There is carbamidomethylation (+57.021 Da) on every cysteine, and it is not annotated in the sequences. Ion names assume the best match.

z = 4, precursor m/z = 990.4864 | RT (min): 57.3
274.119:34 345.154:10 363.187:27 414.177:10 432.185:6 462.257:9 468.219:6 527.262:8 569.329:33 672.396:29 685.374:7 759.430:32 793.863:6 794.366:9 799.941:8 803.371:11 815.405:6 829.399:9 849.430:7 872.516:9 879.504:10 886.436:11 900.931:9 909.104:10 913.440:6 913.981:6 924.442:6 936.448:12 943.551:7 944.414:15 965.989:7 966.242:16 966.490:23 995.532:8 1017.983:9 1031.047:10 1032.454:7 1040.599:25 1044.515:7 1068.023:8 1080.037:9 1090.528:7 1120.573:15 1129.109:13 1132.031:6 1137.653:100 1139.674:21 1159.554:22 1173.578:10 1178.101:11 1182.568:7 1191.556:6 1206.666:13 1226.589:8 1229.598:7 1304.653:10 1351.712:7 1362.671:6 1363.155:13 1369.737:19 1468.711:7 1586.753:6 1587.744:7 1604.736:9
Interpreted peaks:
mz,ion
363.187,y3+
462.257,y4+
672.396,y6+
759.430,y7+
872.516,y8+
943.551,y9+
1040.599,y10+
1137.653,y11+
569.329,y11++
1304.653,y12+
1044.515,y18++
1080.037,y19++
1178.101,y21++
274.119,b2+
345.154,b3+
432.185,b4+
829.399,b7+
1159.554,b10+
1604.736,b15+
900.931,b17++
936.448,b18++
1017.983,b19++
1132.031,b21++
1182.568,b22++
1206.666,y12-H3PO4+
1369.737,y13-H3PO4+
685.374,y13-H3PO4++
799.941,y15-H3PO4++
995.532,y18-H3PO4++
1031.047,y19-H3PO4++
1120.573,y20-H2O++
1129.109,y21-H3PO4++
1351.712,y26-H3PO4++
414.177,b4-H2O+
527.262,b5-H2O+
793.863,b15-H2O++
794.366,b15-NH3++
965.989,precursor-H3PO4++++
468.219,int(HDSK)
966.242,precursor-H3PO4++++ M+1
966.490,precursor-H3PO4++++ M+2
Peptide call: SWASLFHDSKPSSSSPVAYVETKYS(+79.97)PPAISPLVSEK
Estimated confidence: 99%
PTMs: phosphorylation on S25
Chemical formula: C177H269N42O59P
Calculated mass: 3957.9078 Da
Intensity explained: 76%
Cleavages seen: 20 of 35
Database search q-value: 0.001
Protein match: Ubiquitin carboxyl-terminal hydrolase 10 (USP10, Q14694)
Position in protein: 341-376
Stretches of unproven order: S1-W2, L5-H7, D8-K10, P11-S15, P16-V17, V20-E21, K23-Y24, P31-L32, S34-K36

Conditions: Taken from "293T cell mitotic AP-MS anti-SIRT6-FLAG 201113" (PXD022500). Sample origin: Homo sapiens. The study asks how SIRT6 and the anaphase-promoting complex (APC/C) regulate each other during mitosis. HEK293T cells stably expressing FLAG-tagged SIRT6 or an empty vector were arrested in mitosis with paclitaxel, and anti-FLAG immunoprecipitates were analysed by affinity purification mass spectrometry to find SIRT6 interaction partners. The sample: strain: HEK293T; material: cells; treatment: paclitaxel (mitotic arrest); time: mitosis; medium: DMEM with 10% fetal bovine serum; extract: anti-FLAG immunoprecipitation, in-gel digest. Protein cleavage by trypsin. How were the spectra acquired? On Q Exactive HF, using HCD.